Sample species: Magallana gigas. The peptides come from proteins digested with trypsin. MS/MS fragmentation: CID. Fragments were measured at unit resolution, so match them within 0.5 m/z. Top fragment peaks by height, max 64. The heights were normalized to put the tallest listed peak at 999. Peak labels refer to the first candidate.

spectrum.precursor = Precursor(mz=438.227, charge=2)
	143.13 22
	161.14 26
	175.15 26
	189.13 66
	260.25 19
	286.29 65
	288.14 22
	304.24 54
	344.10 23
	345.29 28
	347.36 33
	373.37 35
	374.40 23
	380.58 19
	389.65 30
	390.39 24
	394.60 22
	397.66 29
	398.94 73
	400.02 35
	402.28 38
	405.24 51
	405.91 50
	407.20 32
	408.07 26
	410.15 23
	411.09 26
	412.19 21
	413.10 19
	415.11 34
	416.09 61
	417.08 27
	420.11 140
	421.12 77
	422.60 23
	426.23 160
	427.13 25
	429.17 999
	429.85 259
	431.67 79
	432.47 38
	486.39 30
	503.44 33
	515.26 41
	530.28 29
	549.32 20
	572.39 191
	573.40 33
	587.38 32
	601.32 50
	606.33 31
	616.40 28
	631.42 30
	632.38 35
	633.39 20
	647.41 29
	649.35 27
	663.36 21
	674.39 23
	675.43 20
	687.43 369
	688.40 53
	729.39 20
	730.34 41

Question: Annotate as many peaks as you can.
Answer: 260.25 y2 +LK, 347.36 y3 +S, 572.39 y5 +PQ, 687.43 y6 +D, 189.13 b2 +ST, 304.24 b3 +D, 616.40 b6 +PQS, 729.39 b7 +L, 161.14 a2, 429.17 p-H2O^2, 573.40 y5+i, 688.40 y6+i

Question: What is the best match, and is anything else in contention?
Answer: STDPQSLK
Match probability: 0.95

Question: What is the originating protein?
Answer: Thymus-specific serine protease (CGI_10001430, K1P6P7), residues 471 to 478 (other genes whose proteins hold it: 5).

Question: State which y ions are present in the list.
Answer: y2, y3, y5 and y6.